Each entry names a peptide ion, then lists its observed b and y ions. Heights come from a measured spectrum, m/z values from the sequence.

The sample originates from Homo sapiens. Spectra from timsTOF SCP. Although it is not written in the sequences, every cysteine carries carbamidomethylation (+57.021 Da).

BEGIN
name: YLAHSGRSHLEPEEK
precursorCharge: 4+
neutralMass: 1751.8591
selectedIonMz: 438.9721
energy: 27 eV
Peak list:
276.155|50 <y2>
502.251|57 <y4>
634.815|76 <y11²⁺>
703.345|100 <y12²⁺>
744.377|52 <y6>
785.405|37 <b7>
END

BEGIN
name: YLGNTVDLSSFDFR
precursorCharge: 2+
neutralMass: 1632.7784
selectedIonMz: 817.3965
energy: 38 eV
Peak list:
277.155|100 <b2>
322.187|36 <y2>
334.176|59 <b3>
448.219|79 <b4>
549.267|81 <b5>
584.283|21 <y4>
758.347|49 <y6>
1085.526|71 <y9>
END

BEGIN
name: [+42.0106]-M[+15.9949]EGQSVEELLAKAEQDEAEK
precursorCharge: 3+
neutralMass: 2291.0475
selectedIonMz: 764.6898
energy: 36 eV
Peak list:
276.155|55 <y2>
319.096|71 <b2>
347.193|59 <y3>
376.117|72 <b3>
476.235|82 <y4>
504.176|48 <b4>
559.770|82 <y10²⁺>
591.208|36 <b5>
591.262|53 <y5>
616.312|59 <y11²⁺>
672.854|60 <y12²⁺>
719.321|40 <y6>
737.375|84 <y13²⁺>
801.896|62 <y14²⁺>
848.363|23 <y7>
851.404|95 <b15²⁺>
851.431|81 <y15²⁺>
894.947|100 <y16²⁺>
919.400|46 <y8>
958.976|49 <y17²⁺>
987.487|66 <y18²⁺>
1047.495|14 <y9>
1052.008|99 <y19²⁺>
1118.532|64 <y10>
1344.701|24 <y12>
END

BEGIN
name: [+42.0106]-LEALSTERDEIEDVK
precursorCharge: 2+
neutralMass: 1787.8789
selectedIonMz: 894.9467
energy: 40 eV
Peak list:
246.181|100 <y2>
361.208|79 <y3>
490.251|71 <y4>
603.335|77 <y5>
657.345|55 <b6>
786.388|49 <b7>
1003.505|53 <y8>
1132.548|61 <y9>
1233.596|53 <y10>
1428.685|49 <b12>
END

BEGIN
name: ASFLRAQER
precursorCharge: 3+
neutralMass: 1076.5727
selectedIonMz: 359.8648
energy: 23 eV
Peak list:
304.162|22 <y2>
330.183|23 <y5²⁺>
386.725|80 <y6²⁺>
419.229|15 <b4>
432.220|29 <y3>
460.259|79 <y7²⁺>
503.257|30 <y4>
503.775|100 <y8²⁺>
END

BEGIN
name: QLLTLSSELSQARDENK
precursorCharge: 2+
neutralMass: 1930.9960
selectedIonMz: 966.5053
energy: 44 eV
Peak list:
355.234|63 <b3>
390.198|67 <y3>
456.282|79 <b4>
569.366|43 <b5>
656.398|25 <b6>
661.326|45 <y5>
732.363|100 <y6>
947.454|8 <y8>
1060.538|48 <y9>
1363.645|16 <y12>
1476.729|13 <y13>
END

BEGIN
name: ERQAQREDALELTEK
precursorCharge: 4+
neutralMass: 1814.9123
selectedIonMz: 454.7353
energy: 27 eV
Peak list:
276.155|63 <y2>
490.287|26 <y4>
507.242|68 <b8²⁺>
542.760|100 <b9²⁺>
619.330|45 <y5>
1013.476|35 <b8>
END